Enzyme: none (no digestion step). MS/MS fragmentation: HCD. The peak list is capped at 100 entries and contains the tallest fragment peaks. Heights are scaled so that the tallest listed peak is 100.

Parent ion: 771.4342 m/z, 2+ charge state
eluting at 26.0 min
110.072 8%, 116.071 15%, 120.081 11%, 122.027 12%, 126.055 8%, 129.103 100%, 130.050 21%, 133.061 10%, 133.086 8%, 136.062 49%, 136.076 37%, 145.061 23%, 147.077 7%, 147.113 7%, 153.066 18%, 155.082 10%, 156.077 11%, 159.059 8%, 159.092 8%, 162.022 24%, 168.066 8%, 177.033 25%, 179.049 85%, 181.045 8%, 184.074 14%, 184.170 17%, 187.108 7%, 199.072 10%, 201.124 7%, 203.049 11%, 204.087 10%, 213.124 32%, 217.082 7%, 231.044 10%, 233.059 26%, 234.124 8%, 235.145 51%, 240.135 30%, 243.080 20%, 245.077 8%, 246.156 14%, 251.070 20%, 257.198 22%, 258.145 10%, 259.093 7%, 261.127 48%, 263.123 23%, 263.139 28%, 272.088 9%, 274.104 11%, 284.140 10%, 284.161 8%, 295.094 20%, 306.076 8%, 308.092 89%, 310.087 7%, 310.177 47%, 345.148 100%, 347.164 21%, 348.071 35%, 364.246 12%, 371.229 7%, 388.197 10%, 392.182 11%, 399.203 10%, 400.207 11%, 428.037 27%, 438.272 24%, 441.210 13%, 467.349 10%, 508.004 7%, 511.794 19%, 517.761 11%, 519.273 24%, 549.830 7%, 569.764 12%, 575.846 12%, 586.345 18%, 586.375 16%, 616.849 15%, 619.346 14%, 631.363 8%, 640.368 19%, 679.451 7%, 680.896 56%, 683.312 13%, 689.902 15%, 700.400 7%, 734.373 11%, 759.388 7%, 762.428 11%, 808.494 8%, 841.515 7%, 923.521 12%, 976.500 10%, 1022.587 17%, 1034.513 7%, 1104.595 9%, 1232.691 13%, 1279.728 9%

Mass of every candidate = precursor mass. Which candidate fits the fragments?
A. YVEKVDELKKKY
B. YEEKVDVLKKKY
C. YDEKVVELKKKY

A. Matches among the b and y ions: 20 for A, 9 for B and 11 for C.

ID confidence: 99%
Ion assignments:
136.076: imm Y
235.145: a2
263.139: b2
310.177: y2
371.229: internal ELK
392.182: b3
438.272: y3
511.794: y8^2+
575.846: y9^2+
616.849: b10^2+
619.346: b5
631.363: y10-H2O^2+
640.368: y10^2+
679.451: y5
680.896: b11^2+
689.902: y11^2+
734.373: b6
762.428: precursor-H2O^2+
808.494: y6
923.521: y7
976.500: b8
1022.587: y8
1104.595: b9
1232.691: b10
1279.728: y10